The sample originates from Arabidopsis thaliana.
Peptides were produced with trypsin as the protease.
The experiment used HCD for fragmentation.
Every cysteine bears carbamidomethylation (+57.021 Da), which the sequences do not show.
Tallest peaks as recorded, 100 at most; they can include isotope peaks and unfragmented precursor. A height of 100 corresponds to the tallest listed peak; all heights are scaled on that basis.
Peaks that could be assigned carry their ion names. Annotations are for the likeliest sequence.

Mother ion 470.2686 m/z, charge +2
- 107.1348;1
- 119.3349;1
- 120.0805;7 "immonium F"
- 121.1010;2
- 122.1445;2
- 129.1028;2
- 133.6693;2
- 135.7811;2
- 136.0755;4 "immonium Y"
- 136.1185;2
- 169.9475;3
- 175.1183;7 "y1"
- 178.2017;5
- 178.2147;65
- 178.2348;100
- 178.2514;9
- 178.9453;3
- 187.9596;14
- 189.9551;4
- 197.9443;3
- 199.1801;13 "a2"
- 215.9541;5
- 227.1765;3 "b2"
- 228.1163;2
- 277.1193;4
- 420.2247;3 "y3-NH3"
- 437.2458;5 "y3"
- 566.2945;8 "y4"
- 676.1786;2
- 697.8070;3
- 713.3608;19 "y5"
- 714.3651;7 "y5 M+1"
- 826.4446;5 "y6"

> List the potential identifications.
  LLFEYVR [confident]